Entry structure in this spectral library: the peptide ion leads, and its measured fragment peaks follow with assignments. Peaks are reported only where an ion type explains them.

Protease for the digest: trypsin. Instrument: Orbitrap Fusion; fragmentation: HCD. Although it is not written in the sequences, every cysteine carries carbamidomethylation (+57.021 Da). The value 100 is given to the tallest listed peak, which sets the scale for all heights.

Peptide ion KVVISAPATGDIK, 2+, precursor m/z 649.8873
129.102	100	y1-H2O
130.086	21	y1-NH3
147.113	40	y1
211.144	25	b2-NH3
228.171	14	b2
240.134	10	int(APA)
260.197	22	y2
327.239	17	b3
440.324	12	b4
442.194	10	int(PATGD)
598.393	11	b6
701.383	39	y7
772.419	15	y8
859.451	52	y9
972.536	35	y10
1039.575	13	b11
1071.603	58	y11
1170.668	15	y12
Conf.: 0.99

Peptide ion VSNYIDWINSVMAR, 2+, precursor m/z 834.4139
159.092	5	imm. W
159.113	3	a2
175.119	13	y1
187.108	5	b2
202.082	10	int(SN)
246.156	7	y2
249.160	4	int(YI-CO)
250.119	20	int(NY-CO)
277.155	3	int(YI)
278.114	9	int(NY)
283.141	13	b3-H2O
301.151	26	b3
302.114	3	int(DW)
365.146	18	int(SNY)
377.197	11	y3
391.198	6	int(NYI)
392.182	3	int(YID)
415.198	5	int(IDW)
436.220	26	a4
464.215	17	b4
476.265	4	y4
478.230	5	int(SNYI)
549.304	3	a5
563.298	8	y5
577.298	3	b5
677.341	35	y6
692.325	3	b6
790.425	33	y7
976.504	47	y8
1073.521	3	y9-H2O
1074.511	4	y9-NH3
1091.531	100	y9
1187.597	3	y10-NH3
1204.615	50	y10
1367.678	13	y11
1481.721	3	y12
Conf.: 0.99

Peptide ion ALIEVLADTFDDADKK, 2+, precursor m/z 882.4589
147.112	42	y1
157.133	50	a2
185.127	88	b2
270.107	28	int(ADT-H2O)
275.206	33	y2
288.117	30	int(ADT)
298.211	64	b3
300.154	27	int(LAD)
342.201	39	int(IEV)
399.258	21	a4
413.238	41	int(EVLA)
427.253	87	b4
461.269	26	y4
498.327	21	a5
526.321	59	b5
576.296	24	y5
838.391	22	y7
939.436	43	y8
1054.462	53	y9
1125.500	100	y10
1238.582	87	y11
1337.651	41	y12
1466.693	24	y13
1467.698	27	y13 iso1
Conf.: 0.99

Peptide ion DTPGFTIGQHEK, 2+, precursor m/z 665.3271
120.080	33	imm. F
129.101	100	y1-H2O
130.085	26	y1-NH3
147.112	66	y1
189.086	78	a2
217.080	26	b2
258.143	29	y2-H2O
276.153	24	y2
302.148	53	int(PGF)
403.195	26	int(TPGF)
413.212	49	y3
557.285	90	y10++
598.292	96	y5
711.375	55	y6
812.422	91	y7
959.490	31	y8
1016.512	68	y9
1113.563	57	y10
Conf.: 0.99